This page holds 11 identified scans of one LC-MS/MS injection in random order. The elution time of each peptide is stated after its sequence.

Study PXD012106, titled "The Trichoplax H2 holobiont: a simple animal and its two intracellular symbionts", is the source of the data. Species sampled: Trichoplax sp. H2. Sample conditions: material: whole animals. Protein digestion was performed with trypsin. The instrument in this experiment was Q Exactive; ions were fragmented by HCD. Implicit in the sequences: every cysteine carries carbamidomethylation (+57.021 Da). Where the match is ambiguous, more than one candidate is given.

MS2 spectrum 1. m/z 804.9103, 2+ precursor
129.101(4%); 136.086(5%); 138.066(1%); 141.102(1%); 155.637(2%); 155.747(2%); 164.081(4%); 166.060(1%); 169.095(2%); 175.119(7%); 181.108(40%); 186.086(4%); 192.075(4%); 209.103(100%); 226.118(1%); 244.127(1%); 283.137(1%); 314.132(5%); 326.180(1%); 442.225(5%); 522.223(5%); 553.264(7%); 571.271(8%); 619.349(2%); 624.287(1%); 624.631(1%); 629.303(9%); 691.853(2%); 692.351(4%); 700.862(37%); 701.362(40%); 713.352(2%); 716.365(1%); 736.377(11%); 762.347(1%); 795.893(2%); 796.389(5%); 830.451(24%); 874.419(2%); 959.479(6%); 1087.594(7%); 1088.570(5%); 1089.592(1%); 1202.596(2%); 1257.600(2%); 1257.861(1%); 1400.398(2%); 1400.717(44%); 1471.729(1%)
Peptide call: HAPTDKEPNPALYR (0.99)
Interpreted peaks:
141.102  internal AP-CO
169.095  internal AP
175.119  y1
181.108  a2
209.103  b2
244.127  internal DK
283.137  internal NPA
314.132  internal PTD
442.225  internal PTDK
522.223  b5
571.271  b11-NH3++
619.349  y5
691.853  y12-H2O++
692.351  y12-NH3++
700.862  y12++
701.362  y12++ 13C
716.365  y6-NH3
736.377  y13++
762.347  b7-NH3
795.893  precursor-H2O++
796.389  precursor-NH3++
830.451  y7
959.479  y8
1087.594  y9
1202.596  y10
1400.717  y12
1471.729  y13
Recorded at 59.3 min

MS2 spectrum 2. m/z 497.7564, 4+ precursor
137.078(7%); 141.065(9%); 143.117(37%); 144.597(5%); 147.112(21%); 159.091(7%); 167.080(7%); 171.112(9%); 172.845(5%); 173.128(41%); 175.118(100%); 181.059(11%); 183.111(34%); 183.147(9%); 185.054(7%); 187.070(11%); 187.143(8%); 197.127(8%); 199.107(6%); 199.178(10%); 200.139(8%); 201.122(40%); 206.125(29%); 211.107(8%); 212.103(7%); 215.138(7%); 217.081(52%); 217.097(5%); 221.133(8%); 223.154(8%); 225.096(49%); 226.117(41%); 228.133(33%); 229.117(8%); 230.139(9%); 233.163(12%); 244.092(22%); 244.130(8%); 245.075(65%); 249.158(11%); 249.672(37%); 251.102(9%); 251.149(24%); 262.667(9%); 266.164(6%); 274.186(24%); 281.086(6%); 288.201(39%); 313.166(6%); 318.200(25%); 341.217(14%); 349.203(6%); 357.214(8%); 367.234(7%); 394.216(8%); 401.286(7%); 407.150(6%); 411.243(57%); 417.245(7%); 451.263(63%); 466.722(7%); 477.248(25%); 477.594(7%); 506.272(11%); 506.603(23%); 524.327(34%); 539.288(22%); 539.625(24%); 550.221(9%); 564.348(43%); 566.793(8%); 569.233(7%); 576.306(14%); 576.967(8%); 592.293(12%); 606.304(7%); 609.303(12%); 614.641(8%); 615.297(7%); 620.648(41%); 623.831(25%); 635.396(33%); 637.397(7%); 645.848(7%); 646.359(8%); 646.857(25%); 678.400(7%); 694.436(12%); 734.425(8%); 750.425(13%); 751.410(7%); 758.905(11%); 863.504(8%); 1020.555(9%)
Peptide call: GADEVSHWDKIDHPIIR (0.99)
Interpreted peaks:
159.091  Imm-W
175.118  y1
244.092  b3
249.672  y4++
288.201  y2
318.200  y5++
357.214  internal DKI
401.286  y3
506.272  y12+++
539.288  y13+++
539.625  y13+++ 13C
620.648  y15+++
635.396  y5
646.857  y10++
750.425  y6
758.905  y12++
863.504  y7
Recorded at 395.6 min

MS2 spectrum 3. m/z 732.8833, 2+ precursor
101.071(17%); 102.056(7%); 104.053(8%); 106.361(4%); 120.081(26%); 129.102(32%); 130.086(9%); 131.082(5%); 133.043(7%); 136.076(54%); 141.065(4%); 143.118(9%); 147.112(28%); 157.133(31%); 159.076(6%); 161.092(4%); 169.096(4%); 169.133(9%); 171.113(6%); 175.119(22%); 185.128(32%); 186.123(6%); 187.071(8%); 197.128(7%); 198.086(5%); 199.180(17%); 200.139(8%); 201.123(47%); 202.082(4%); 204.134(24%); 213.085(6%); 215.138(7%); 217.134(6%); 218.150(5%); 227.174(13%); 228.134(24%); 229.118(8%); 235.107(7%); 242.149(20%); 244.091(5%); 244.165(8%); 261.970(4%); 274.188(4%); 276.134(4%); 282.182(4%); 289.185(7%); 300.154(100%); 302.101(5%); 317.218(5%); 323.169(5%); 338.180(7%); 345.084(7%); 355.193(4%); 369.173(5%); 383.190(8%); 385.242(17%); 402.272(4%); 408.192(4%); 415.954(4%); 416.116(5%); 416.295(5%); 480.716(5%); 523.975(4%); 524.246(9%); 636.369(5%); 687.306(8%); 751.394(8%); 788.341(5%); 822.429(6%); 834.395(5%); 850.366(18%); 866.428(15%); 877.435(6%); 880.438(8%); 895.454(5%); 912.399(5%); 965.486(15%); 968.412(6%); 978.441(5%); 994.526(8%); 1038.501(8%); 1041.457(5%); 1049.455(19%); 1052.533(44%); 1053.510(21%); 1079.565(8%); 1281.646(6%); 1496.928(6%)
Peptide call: LADISVDDSFIAAK (0.99)
Interpreted peaks:
120.081  Imm-F
129.102  y1-H2O
130.086  y1-NH3
147.112  y1
157.133  a2
185.128  b2
200.139  y2-H2O
201.123  y2-NH3
218.150  y2
289.185  y3
300.154  b3
385.242  y4-NH3
402.272  y4
636.369  y6
751.394  y7
866.428  y8
965.486  y9
1052.533  y10
Recorded at 233.3 min

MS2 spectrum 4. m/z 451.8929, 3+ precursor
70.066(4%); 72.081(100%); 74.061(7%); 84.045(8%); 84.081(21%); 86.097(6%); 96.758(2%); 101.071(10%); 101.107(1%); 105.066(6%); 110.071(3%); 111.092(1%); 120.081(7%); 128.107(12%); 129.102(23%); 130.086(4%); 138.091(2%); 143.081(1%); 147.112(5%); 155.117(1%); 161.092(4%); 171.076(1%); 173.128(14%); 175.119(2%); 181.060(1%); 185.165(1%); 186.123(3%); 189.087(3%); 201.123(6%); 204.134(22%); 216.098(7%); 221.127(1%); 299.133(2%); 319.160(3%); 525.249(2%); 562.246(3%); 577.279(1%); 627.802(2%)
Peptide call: VTSQTFKNEDGK (0.99)
Interpreted peaks:
72.081  Imm-V
74.061  y1++
84.045  Imm-E-H2O
84.081  Imm-K-NH3
101.071  Imm-Q
101.107  Imm-K
120.081  Imm-F
129.102  y1-H2O
130.086  y1-NH3
147.112  y1
161.092  internal TS-CO
171.076  internal TS-H2O
173.128  a2
186.123  y2-H2O
189.087  internal TS
201.123  b2
204.134  y2
216.098  internal SQ
319.160  y3
525.249  y9-NH3++
562.246  y5
577.279  y10++
627.802  y11++
Recorded at 39.8 min

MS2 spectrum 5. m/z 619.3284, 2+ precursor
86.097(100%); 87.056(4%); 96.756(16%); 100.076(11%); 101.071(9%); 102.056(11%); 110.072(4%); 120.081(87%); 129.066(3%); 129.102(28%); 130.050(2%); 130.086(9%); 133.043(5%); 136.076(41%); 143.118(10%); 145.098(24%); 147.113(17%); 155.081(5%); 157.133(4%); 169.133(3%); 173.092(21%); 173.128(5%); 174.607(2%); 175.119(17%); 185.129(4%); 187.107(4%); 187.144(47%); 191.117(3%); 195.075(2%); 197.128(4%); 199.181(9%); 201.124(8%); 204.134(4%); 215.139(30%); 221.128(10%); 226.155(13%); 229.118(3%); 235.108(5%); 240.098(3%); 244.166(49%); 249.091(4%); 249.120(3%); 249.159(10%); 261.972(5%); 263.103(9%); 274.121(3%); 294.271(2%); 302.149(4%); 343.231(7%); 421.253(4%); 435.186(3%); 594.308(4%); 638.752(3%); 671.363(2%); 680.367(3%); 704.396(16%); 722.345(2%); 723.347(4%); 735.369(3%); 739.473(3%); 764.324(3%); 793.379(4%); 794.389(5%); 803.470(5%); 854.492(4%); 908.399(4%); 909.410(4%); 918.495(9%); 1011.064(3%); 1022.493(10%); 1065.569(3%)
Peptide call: ATFDVTM[Oxidation]IVPK (0.99)
Interpreted peaks:
86.097  Imm-L/I
120.081  Imm-F
129.102  y1-H2O
130.086  y1-NH3
145.098  a2
147.113  y1
155.081  b2-H2O
169.133  internal VP-CO
173.092  b2
173.128  internal VT-CO
197.128  internal VP
201.124  internal VT
226.155  y2-H2O
235.108  internal FD-CO
244.166  y2
249.091  internal TM[Oxidation]
263.103  internal FD
302.149  b3-H2O
343.231  y3
435.186  b4
704.396  y6
739.473  y7-CH4SO
764.324  b7-H2O
803.470  y7
918.495  y8
1065.569  y9
Recorded at 229.1 min

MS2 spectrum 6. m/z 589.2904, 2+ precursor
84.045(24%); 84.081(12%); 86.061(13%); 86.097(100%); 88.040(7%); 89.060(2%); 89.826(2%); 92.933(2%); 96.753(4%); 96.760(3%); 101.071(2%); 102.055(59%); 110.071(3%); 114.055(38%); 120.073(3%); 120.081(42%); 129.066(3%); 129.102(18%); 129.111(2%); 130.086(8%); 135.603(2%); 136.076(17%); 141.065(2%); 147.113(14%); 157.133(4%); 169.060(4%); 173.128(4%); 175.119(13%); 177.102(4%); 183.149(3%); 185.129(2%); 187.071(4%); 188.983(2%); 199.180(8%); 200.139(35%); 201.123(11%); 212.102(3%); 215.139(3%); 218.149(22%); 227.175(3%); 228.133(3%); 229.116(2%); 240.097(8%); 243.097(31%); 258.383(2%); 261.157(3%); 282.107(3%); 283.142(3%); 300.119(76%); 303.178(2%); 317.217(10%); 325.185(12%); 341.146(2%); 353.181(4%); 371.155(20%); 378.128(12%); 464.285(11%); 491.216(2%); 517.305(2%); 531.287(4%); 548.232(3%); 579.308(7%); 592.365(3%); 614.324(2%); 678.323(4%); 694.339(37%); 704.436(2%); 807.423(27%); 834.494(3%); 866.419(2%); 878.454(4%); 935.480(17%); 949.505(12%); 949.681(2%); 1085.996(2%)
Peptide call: [Acetyl]-AEGAIDDFVAK (0.99)
Interpreted peaks:
84.045  Imm-E-H2O
84.081  Imm-K-NH3
86.061  a1
86.097  Imm-L/I
88.040  Imm-D
101.071  internal GA-CO
102.055  Imm-E
114.055  b1
120.081  Imm-F
129.066  internal GA
129.102  y1-H2O
130.086  y1-NH3
147.113  y1
157.133  internal AI-CO
169.060  internal EG-H2O
185.129  internal AI
187.071  internal EG
200.139  y2-H2O
201.123  y2-NH3
218.149  y2
229.116  internal ID
243.097  b2
282.107  b3-H2O
300.119  b3
317.217  y3
371.155  b4
378.128  internal DDF
464.285  y4
491.216  internal IDDF
579.308  y5
694.339  y6
807.423  y7
878.454  y8
935.480  y9
Recorded at 254.4 min

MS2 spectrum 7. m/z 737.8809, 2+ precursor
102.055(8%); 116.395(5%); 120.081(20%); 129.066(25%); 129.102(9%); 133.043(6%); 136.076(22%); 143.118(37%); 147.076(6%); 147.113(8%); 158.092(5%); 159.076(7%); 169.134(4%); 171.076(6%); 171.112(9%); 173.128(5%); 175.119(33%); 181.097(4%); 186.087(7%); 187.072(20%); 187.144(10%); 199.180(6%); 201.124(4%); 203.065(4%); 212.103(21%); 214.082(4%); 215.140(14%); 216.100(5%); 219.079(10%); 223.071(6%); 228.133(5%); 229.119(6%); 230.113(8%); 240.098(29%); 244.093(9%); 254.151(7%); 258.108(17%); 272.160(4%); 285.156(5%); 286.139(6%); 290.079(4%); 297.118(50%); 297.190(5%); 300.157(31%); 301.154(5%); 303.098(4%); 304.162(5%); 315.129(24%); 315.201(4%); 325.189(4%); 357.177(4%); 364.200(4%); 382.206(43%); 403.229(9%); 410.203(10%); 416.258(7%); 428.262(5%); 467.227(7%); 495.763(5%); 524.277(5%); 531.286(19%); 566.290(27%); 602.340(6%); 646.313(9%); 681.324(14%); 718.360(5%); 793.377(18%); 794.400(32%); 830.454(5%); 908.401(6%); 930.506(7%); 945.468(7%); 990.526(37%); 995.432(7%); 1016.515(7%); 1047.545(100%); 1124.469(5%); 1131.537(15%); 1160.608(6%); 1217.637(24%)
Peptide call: EQGIGPVLDYLDR (0.99)
Interpreted peaks:
102.055  a1
136.076  Imm-Y
143.118  internal GI-CO
158.092  y1-NH3
171.112  internal GI
175.119  y1
186.087  internal QG
201.124  internal LD-CO
228.133  internal GIG
229.119  internal LD
230.113  a2
240.098  b2-H2O
254.151  internal GPV
258.108  b2
297.118  b3-H2O
315.129  b3
325.189  internal GIGP
403.229  y3
410.203  b4-H2O
467.227  b5-H2O
495.763  y8++
524.277  y9++
566.290  y4
681.324  y5
794.400  y6
990.526  y8
1047.545  y9
1160.608  y10
1217.637  y11
Recorded at 264.3 min

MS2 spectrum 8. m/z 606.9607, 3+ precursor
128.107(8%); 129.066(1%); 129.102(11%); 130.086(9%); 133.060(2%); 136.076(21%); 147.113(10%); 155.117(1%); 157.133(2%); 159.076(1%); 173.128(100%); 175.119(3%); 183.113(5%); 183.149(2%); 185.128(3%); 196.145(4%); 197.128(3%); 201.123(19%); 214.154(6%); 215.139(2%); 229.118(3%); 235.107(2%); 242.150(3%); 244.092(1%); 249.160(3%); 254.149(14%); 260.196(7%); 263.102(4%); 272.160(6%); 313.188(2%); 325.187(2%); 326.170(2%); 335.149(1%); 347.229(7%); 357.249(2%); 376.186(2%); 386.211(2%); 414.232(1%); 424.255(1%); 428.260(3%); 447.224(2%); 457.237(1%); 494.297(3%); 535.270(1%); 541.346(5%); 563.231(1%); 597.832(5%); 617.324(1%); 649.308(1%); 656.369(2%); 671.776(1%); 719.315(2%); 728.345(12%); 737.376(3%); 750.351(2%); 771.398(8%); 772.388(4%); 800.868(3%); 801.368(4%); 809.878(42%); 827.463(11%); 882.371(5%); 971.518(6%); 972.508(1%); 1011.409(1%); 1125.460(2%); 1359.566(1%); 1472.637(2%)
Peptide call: SIYGNRFEDENFSLK (0.99)
Interpreted peaks:
129.102  y1-H2O
130.086  y1-NH3
136.076  Imm-Y
147.113  y1
173.128  a2
183.113  b2-H2O
201.123  b2
235.107  internal FS
244.092  internal EN
260.196  y2
347.229  y3
494.297  y4
728.345  y12++
737.376  y6
800.868  y13-H2O++
801.368  y13-NH3++
809.878  y13++
1472.637  b12
Recorded at 174.8 min

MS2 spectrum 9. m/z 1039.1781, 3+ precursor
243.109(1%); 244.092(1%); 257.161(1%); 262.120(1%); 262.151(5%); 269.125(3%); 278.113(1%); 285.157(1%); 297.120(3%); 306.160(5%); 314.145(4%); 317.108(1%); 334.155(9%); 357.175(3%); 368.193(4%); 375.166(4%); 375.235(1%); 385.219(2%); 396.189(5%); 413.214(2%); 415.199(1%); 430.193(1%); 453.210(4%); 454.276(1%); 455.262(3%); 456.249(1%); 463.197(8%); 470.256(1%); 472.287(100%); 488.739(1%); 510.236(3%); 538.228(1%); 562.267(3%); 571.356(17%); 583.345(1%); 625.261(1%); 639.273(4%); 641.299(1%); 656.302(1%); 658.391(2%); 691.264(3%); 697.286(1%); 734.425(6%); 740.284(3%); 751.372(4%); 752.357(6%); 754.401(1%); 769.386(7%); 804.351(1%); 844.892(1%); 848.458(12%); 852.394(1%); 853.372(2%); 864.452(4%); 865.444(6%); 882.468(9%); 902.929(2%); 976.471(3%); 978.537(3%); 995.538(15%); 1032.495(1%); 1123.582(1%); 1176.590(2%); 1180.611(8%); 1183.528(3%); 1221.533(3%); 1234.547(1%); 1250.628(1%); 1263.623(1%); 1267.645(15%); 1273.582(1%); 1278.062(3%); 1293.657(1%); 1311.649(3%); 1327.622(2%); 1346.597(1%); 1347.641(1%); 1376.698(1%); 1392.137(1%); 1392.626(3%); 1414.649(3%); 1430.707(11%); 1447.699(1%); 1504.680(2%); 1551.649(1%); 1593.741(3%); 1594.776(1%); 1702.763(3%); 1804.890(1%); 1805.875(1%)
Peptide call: QGGAVGGELILGGSDPNYYSGQFNYVPLSR (0.99)
Interpreted peaks:
243.109  b3
244.092  internal GGE
262.120  internal FN
262.151  y2
278.113  internal NY
285.157  internal GGAV
297.120  b4-NH3
314.145  b4
317.108  internal GGSD
357.175  internal GGEL
375.166  internal PNY
375.235  y3
385.219  a5
396.189  b5-NH3
413.214  b5
453.210  b6-NH3
454.276  y4-H2O
455.262  y4-NH3
472.287  y4
510.236  b7-NH3
538.228  internal PNYY
571.356  y5
625.261  internal PNYYS
639.273  b8-NH3
656.302  b8
734.425  y6
751.372  b9-H2O
752.357  b9-NH3
769.386  b9
848.458  y7
864.452  b10-H2O
865.444  b10-NH3
882.468  b10
902.929  y15++
978.537  b11-NH3
995.538  b11
1123.582  y9
1180.611  y10
1250.628  y11-NH3
1267.645  y11
1293.657  b15-H2O
1311.649  b15
1430.707  y12
Recorded at 381.6 min

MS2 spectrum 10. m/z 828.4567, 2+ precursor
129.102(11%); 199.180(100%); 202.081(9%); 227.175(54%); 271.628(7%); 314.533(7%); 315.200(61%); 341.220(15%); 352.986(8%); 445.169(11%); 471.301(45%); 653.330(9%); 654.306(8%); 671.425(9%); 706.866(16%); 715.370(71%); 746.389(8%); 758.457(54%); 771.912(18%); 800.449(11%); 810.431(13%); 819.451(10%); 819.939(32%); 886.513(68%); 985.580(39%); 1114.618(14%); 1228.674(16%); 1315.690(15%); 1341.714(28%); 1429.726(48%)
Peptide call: IINSNEVQSSIRPAK (0.99)
Interpreted peaks:
129.102  y1-H2O
199.180  a2
202.081  internal NS
227.175  b2
315.200  y3
341.220  b3
445.169  internal NSNE
471.301  y4
653.330  b6-H2O
654.306  b6-NH3
671.425  y6
706.866  y13-NH3++
715.370  y13++
746.389  b14-H2O++
758.457  y7
771.912  y14++
819.451  precursor-H2O++
819.939  precursor-NH3++
886.513  y8
985.580  y9
1114.618  y10
1228.674  y11
1315.690  y12
1341.714  b12
1429.726  y13
Recorded at 92.9 min

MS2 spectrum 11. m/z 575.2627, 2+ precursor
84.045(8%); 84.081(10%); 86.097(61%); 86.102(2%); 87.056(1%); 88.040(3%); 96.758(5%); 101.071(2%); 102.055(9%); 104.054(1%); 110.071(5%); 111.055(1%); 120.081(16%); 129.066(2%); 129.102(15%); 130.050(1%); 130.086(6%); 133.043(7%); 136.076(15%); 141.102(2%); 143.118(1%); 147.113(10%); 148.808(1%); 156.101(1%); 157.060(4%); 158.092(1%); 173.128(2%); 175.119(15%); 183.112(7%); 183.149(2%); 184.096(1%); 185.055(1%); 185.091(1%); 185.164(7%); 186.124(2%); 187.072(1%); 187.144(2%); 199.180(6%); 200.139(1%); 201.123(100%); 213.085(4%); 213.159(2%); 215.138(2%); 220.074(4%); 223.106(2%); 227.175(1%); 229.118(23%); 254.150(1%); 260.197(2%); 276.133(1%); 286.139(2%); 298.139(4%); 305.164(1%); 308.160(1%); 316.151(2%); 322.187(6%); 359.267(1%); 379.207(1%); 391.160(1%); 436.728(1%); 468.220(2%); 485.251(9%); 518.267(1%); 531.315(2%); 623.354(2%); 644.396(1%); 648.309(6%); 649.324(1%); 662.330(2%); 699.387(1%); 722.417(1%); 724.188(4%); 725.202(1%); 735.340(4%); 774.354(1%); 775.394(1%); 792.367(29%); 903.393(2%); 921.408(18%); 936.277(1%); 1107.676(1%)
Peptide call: DLEGSYYFR (0.99)
Interpreted peaks:
84.045  Imm-E-H2O
86.097  Imm-L/I
88.040  a1
102.055  Imm-E
120.081  Imm-F
136.076  Imm-Y
158.092  y1-NH3
175.119  y1
187.072  internal EG
201.123  a2
229.118  b2
305.164  y2-NH3
316.151  y4-NH3++
322.187  y2
468.220  y3-NH3
485.251  y3
648.309  y4
735.340  y5
774.354  y6-H2O
792.367  y6
903.393  y7-H2O
921.408  y7
Recorded at 178.5 min